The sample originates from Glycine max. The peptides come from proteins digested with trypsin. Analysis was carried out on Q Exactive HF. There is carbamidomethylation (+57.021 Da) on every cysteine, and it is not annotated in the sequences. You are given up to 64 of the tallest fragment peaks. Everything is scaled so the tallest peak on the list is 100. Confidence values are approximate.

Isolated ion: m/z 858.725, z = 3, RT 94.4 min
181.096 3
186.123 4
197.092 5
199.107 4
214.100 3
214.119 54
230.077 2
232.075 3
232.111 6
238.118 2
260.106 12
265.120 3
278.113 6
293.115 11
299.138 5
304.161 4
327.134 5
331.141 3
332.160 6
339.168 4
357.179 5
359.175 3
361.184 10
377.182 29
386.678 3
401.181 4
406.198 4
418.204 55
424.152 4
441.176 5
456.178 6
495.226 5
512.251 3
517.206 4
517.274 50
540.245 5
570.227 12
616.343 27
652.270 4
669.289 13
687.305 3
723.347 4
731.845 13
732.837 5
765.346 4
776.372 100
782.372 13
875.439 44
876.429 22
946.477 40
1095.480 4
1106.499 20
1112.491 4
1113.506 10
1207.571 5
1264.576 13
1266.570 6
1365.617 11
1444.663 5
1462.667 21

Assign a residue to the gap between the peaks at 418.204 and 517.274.
The match is valine (V): gap 99.070, residue mass 99.068.

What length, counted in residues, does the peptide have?
23 amino acid residues.

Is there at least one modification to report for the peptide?
No, none to report.

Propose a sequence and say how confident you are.
VNYYEIDNTPTGTCAVCVVGGER (confidence 0.99)

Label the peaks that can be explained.
304.161: y2, 361.184: y3, 181.096: y3++, 418.204: y4, 517.274: y5, 616.343: y6, 776.372: y7, 875.439: y8, 946.477: y9, 1106.499: y10, 1207.571: y11, 1264.576: y12, 1365.617: y13, 1462.667: y14, 731.845: y14++, 214.119: b2, 377.182: b3, 540.245: b4, 669.289: b5, 782.372: b6, 1112.491: b9, 401.181: y4-NH3, 1444.663: y14-H2O, 197.092: b2-NH3, 359.175: b3-H2O, 652.270: b5-NH3, 765.346: b6-NH3, 186.123: a2, 512.251: a4, 199.107: int. TP, 230.077: int. DN, 232.075: int. CA, 232.111: int. VC-CO, 260.106: int. VC, 265.120: int. YE-CO, 278.113: int. NY, 293.115: int. YE, 299.138: int. YY-CO, 327.134: int. YY, 331.141: int. CAV, 357.179: int. TPTG, 406.198: int. YEI, 441.176: int. NYY, 456.178: int. YYE, 517.206: int. PTGTC

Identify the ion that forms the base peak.
m/z: 776.372 | Ion: y7 | Description: the last 7 residues (CVVGGER), charge 1+

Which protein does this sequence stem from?
Adenosine kinase (LOC100780391, C6T7F3), residues 107 to 129 (other genes whose proteins hold it: 2).